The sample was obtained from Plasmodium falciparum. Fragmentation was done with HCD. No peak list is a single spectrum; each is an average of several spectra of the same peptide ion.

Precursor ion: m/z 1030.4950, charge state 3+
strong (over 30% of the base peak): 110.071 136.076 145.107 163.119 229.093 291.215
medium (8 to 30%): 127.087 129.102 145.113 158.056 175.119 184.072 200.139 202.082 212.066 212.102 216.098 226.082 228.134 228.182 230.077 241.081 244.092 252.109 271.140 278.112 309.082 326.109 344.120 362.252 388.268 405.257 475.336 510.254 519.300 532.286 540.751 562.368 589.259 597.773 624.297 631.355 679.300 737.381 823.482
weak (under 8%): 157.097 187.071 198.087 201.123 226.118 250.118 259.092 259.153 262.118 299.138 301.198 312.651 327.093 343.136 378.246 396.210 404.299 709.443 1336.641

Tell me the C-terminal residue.
K (lysine).

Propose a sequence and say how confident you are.
[iTRAQ4plex]-NHNNINNDNYYYNNNQLNFSLAK[iTRAQ4plex]
Posterior probability: 0.99
Also possible: none found

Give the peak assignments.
[(110.071, "imm. H"), (136.076, "imm. Y"), (145.107, "tag ion"), (259.153, "b1"), (291.215, "y1"), (312.651, "b4++"), (343.136, "internal NNN"), (344.120, "internal NND"), (362.252, "y2"), (396.210, "b2"), (475.336, "y3"), (510.254, "b3"), (540.751, "b8++"), (562.368, "y4"), (589.259, "b9-NH3++"), (597.773, "b9++"), (624.297, "b4"), (679.300, "b10++"), (709.443, "y5"), (737.381, "b5"), (823.482, "y6")]

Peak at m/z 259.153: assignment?
What appears at m/z 259.153 is b1, namely the first residue (N), charge 1+.

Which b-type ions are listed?
b1, b2, b3, b4, b5, b8, b9 and b10.